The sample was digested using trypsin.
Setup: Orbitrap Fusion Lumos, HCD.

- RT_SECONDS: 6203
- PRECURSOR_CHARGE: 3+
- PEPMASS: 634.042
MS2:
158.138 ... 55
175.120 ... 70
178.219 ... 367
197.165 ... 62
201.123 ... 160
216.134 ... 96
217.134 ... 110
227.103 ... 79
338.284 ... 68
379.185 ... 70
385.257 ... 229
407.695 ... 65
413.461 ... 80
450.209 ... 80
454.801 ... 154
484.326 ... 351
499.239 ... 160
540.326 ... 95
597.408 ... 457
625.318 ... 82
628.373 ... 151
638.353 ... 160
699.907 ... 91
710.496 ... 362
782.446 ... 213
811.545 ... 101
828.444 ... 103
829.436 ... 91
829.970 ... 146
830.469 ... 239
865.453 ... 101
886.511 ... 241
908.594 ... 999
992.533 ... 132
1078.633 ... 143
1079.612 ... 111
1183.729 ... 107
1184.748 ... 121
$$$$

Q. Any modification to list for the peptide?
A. Nope.

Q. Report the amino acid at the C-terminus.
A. Arginine, written R.

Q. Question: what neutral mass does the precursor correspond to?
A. Taking the proton mass 1.00728 off the m/z and then multiplying by 3 gives 1899.104 Da.

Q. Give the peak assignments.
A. [(175.120, "y1"), (385.257, "y3"), (484.326, "y4"), (597.408, "y5"), (710.496, "y6"), (811.545, "y7"), (908.594, "y8"), (454.801, "y8++"), (1183.729, "y10"), (829.970, "y14++"), (886.511, "y15++"), (992.533, "b8"), (628.373, "parent-NH3+++"), (216.134, "internal SK"), (830.469, "y14++ isotope")]

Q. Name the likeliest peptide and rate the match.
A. KLEMSKFQPTLLVLPR (very high, 99%)

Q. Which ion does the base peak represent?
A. The annotation at m/z 908.594 is y8, which stands for the last 8 residues (PTLLVLPR), charge 1+.

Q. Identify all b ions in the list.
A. b8.

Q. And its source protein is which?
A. Plasma protease C1 inhibitor (SERPING1, F7F4G6), residues 512 to 527 (not unique: other genes encoding it, 1).

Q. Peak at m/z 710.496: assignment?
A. The signal at m/z 710.496 corresponds to y6, namely the last 6 residues (LLVLPR), charge 1+.